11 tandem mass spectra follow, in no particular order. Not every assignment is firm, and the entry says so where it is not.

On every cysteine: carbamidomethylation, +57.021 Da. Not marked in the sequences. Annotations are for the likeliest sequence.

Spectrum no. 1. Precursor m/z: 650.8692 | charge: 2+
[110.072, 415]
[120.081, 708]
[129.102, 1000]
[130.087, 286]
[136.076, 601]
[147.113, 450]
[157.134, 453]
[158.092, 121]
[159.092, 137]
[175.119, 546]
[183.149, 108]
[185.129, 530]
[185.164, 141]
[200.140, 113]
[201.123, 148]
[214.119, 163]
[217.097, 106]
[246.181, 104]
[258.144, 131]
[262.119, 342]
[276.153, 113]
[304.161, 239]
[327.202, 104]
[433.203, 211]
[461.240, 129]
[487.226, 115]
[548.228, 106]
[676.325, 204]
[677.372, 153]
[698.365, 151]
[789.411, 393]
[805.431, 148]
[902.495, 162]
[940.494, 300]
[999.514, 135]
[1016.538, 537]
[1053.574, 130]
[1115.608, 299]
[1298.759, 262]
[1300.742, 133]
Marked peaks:
y1 +R: 175.119
y2 +E: 304.161
y3 +E: 433.203
y4 +D: 548.228
y5 +K: 676.325
y6 +L: 789.411
y7 +L: 902.495
y8 +N: 1016.538
y9 +V: 1115.608
b2 +AL: 185.129
y1-NH3: 158.092
y8-NH3: 999.514
a2: 157.134
int(LVN): 327.202
Top hit: ALVNLLKDEER via the M+1 peak
Confidence: near certain
Modifications: none; Molecular formula: C56H98N16O19; Backbone bonds with an ion: 9 of 10; From protein: Epsin-2 isoform X1 (LOC118263954, A0A9R0E823); Residues: 137-147

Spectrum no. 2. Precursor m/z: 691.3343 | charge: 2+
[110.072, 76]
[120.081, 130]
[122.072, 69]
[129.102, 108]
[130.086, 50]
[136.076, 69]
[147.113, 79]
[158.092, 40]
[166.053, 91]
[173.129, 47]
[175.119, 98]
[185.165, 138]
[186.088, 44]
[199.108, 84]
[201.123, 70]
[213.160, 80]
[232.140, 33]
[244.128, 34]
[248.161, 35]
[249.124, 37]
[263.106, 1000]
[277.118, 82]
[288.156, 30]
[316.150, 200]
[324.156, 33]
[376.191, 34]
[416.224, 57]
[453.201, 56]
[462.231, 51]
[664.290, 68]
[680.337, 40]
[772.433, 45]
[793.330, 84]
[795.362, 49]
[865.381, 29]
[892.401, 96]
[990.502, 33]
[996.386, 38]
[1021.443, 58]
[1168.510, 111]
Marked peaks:
y1 +R: 175.119
y2 +G: 232.140
y4 +TE: 462.231
y6 +SD: 664.290
y7 +E: 793.330
y8 +V: 892.401
y9 +E: 1021.443
y10 +F: 1168.510
b2 +VI: 213.160
y1-NH3: 158.092
a2: 185.165
int(VES): 316.150
imm(F): 120.081
Top hit: VIFEVESDTEGR via the M+1 peak
Confidence: near certain
Modifications: none; Molecular formula: C59H93N15O23; Backbone bonds with an ion: 8 of 11

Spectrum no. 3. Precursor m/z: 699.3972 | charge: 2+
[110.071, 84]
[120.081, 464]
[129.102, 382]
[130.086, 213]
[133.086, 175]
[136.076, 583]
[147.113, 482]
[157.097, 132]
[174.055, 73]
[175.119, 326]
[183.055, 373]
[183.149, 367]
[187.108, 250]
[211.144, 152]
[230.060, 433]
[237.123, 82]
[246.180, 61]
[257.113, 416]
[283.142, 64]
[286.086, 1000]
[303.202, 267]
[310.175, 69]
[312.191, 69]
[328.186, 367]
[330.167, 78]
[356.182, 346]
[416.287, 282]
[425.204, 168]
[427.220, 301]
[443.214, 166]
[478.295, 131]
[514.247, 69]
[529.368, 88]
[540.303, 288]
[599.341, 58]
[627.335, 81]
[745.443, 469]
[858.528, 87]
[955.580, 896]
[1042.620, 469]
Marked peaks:
y1 +K: 147.113
y2 +V: 246.180
y3 +G: 303.202
y4 +I: 416.287
y5 +I: 529.368
y7 +TD: 745.443
y8 +I: 858.528
y9 +P: 955.580
y9^2+: 478.295
y10 +S: 1042.620
b2 +[+27.9949]-LD: 257.113
b3 +V: 356.182
b4 +S: 443.214
y1-H2O: 129.102
y1-NH3: 130.086
b4-H2O: 425.204
a3: 328.186
int(GV): 157.097
int(PI-CO): 183.149
int(VS): 187.108
int(PI): 211.144
int(PIT): 312.191
int(ITD): 330.167
int(PITD): 427.220
int(PITDI): 540.303
Top hit: [+27.9949]-LDVSPITDIIGVK
Confidence: very likely
Modifications: formylation on the N-terminus; Molecular formula: C63H108N14O21; Backbone bonds with an ion: 10 of 12

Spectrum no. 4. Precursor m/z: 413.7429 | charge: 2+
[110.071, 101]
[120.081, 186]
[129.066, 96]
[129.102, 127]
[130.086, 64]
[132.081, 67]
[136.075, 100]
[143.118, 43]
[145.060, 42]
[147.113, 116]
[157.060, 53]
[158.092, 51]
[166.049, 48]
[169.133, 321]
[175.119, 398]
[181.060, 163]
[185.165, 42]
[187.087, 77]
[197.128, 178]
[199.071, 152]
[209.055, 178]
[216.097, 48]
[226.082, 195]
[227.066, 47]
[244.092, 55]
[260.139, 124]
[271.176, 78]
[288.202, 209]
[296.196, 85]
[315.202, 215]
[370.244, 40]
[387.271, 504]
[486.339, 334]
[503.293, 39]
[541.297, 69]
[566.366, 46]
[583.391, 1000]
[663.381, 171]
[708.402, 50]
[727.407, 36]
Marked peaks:
y1 +R: 175.119
y2 +L: 288.202
y3 +V: 387.271
y4 +V: 486.339
y5 +P: 583.391
b2 +EN: 244.092
y1-NH3: 158.092
y2-NH3: 271.176
y3-NH3: 370.244
y5-NH3: 566.366
b2-H2O: 226.082
b2-NH3: 227.066
a2: 216.097
int(PV-CO): 169.133
int(PV): 197.128
int(PVV): 296.196
Top hit: ENPVVLR
Confidence: near certain
Modifications: none; Molecular formula: C36H63N11O11; Backbone bonds with an ion: 5 of 6

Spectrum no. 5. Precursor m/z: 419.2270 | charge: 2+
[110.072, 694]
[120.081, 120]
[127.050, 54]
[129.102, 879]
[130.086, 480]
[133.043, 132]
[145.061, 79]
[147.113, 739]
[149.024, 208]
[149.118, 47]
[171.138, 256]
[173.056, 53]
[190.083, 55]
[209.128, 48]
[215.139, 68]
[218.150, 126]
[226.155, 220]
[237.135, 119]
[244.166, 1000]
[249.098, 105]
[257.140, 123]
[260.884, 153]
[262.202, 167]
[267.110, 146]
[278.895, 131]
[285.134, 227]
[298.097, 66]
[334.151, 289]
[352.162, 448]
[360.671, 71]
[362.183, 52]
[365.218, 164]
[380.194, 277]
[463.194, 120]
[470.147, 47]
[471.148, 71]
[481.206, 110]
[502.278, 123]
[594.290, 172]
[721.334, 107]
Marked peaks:
y1 +K: 147.113
y2 +P: 244.166
b3 +IEH: 380.194
b5 +VD: 594.290
y1-H2O: 129.102
y1-NH3: 130.086
y2-H2O: 226.155
b3-H2O: 362.183
a2: 215.139
int(HV): 237.135
int(EH-H2O): 249.098
int(EH): 267.110
int(HVD): 352.162
int(EHVD): 481.206
imm(H): 110.072
Top hit: IEHVDPK
Confidence: likely

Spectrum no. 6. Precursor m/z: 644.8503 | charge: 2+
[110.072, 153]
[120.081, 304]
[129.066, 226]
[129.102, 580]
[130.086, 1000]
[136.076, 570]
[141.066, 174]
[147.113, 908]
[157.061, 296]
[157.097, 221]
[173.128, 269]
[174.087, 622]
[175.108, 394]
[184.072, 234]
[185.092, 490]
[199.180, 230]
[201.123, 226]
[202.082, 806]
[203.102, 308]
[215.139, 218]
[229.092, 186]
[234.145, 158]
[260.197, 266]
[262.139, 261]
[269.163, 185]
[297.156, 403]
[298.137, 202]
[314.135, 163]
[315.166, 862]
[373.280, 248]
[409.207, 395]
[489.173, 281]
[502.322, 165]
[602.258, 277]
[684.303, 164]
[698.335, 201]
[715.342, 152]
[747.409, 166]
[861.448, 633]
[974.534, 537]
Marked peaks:
y1 +K: 147.113
y2 +I: 260.197
y3 +L: 373.280
y4 +E: 502.322
y6 +NM: 747.409
y7 +N: 861.448
y8 +L: 974.534
b2 +NS: 202.082
b3 +L: 315.166
y1-H2O: 129.102
y1-NH3: 130.086
b2-H2O: 184.072
b3-H2O: 297.156
b3-NH3: 298.137
a2: 174.087
int(SL-CO): 173.128
int(SL): 201.123
int(NN): 229.092
int(NNME): 489.173
Top hit: NSLLNNMELIK
Confidence: near certain
Modifications: none; Molecular formula: C55H97N15O18S; Backbone bonds with an ion: 8 of 10; Specificity: one end was not made by the enzyme

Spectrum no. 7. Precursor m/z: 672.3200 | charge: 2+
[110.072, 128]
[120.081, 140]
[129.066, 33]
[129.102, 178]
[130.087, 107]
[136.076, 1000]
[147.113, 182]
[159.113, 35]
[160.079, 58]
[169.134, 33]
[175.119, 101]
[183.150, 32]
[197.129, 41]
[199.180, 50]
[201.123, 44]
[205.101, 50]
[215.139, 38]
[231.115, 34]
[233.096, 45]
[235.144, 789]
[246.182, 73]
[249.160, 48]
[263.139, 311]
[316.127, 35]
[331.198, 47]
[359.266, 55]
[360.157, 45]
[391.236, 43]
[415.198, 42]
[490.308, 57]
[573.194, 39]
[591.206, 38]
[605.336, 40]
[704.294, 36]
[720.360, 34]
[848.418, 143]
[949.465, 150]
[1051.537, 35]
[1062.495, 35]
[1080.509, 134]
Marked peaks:
y1 +K: 147.113
y2 +V: 246.182
y3 +L: 359.266
y4 +M: 490.308
y5 +D: 605.336
y6 +D: 720.360
y8 +GA: 848.418
y9 +T: 949.465
y10 +M: 1080.509
b2 +YV: 263.139
y1-H2O: 129.102
y1-NH3: 130.087
y10-H2O: 1062.495
a2: 235.144
int(GA): 129.066
int(MT-CO): 205.101
int(VM): 231.115
int(MT): 233.096
int(DML): 360.157
imm(Y): 136.076
Top hit: YVMTGADDMLVK via the M+1 peak
Confidence: very likely
Modifications: none; Molecular formula: C58H95N13O19S2; Backbone bonds with an ion: 9 of 11

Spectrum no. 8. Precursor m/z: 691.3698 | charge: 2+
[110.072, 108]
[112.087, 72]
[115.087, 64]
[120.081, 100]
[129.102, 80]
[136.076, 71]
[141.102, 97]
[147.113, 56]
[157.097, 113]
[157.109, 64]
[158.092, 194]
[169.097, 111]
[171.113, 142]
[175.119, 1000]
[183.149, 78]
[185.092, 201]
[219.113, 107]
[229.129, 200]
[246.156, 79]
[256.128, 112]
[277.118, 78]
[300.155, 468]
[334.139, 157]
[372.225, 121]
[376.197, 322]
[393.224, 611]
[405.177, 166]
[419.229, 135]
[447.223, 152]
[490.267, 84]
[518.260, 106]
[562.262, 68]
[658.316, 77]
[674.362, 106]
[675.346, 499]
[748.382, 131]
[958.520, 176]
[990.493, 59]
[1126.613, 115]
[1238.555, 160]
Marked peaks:
y1 +K: 147.113
y3 +PQ: 372.225
y7: 748.382
y9 +PI: 958.520
y11 +PA: 1126.613
b2 +SP: 185.092
b3 +A: 256.128
y1-H2O: 129.102
a2: 157.097
Top hit: SPAPAPISTSTPQK
Confidence: very likely
Modifications: none; Molecular formula: C60H100N16O21; Backbone bonds with an ion: 6 of 13; From protein: Host cell factor 1 (LOC118270951, A0A2H1WX93); Residues: 449-462; Specificity: one end was not made by the enzyme

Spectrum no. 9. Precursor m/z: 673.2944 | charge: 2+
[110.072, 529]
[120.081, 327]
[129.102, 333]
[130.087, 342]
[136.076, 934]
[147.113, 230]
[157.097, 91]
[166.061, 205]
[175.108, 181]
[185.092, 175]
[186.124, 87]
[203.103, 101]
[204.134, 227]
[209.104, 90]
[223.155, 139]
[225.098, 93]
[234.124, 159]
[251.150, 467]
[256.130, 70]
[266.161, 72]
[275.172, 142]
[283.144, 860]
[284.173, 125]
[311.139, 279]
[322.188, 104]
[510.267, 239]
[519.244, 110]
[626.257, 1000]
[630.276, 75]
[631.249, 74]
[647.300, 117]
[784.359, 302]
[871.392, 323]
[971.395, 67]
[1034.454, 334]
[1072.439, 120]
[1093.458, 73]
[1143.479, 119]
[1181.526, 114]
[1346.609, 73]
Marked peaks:
y1 +K: 147.113
y2 +G: 204.134
y3 +A: 275.172
y5 +DE: 519.244
y6 +Q: 647.300
y7 +H: 784.359
y8 +S: 871.392
y9 +Y: 1034.454
y10 +F: 1181.526
b2 +YF: 311.139
y1-H2O: 129.102
y1-NH3: 130.087
y2-H2O: 186.124
y6-NH3: 630.276
a2: 283.144
int(SH): 225.098
imm(H): 110.072
imm(F): 120.081
imm(Y): 136.076
Top hit: YFYSHQDEAGK via the M+1 peak
Confidence: very likely
Modifications: none; Molecular formula: C61H81N15O20; Backbone bonds with an ion: 9 of 10

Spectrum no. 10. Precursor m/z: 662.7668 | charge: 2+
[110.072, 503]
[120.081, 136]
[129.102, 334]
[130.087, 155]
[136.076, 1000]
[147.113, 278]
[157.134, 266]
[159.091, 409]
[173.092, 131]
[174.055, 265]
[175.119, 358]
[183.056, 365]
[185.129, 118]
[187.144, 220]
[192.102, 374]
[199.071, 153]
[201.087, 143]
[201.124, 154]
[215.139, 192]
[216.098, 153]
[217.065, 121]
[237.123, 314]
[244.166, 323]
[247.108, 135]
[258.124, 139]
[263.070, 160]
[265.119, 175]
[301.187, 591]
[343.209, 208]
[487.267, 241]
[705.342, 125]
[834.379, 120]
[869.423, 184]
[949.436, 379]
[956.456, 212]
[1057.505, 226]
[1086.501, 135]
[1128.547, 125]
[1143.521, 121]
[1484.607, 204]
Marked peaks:
y1 +K: 147.113
y2 +P: 244.166
y3 +G: 301.187
y4 +W: 487.267
y5 +W[+31.9898]: 705.342
y6 +E: 834.379
b2 +M[+15.9949]D: 263.070
y1-H2O: 129.102
y1-NH3: 130.087
b2-CH4SO: 199.071
imm(W): 159.091
Top hit: M[+15.9949]DNNEW[+31.9898]WGPK
Confidence: very likely
Modifications: oxidation on M1 and dioxidation on W6; Molecular formula: C57H77N15O20S; Backbone bonds with an ion: 7 of 9; From protein: Epoxide hydrolase (LOC118279322, A0A9R0ET01); Residues: 32-41

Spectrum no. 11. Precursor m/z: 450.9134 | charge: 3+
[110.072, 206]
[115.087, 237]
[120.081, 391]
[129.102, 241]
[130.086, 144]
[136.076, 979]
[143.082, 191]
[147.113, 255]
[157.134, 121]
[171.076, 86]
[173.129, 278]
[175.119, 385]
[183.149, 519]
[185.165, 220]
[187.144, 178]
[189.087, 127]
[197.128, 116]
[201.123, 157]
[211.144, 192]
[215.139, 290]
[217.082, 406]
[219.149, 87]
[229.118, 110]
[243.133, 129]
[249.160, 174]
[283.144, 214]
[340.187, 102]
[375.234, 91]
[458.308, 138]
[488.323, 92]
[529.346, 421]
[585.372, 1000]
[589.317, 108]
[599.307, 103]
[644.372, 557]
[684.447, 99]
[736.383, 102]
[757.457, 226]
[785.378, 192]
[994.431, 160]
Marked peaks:
y1 +K: 147.113
y5: 599.307
y7 +AD: 785.378
b2 +IP: 211.144
y1-H2O: 129.102
y1-NH3: 130.086
a2: 183.149
imm(H): 110.072
Top hit: IPIEIADN[+0.9840]HISK
Confidence: likely

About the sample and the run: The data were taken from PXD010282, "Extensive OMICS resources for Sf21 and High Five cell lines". Species in the dataset: Spodoptera frugiperda and Trichoplusia ni. Proteins were cut into peptides with trypsin. Peaks come from MaxQuant's processed lists, in which most multiply charged fragments are given as 1+.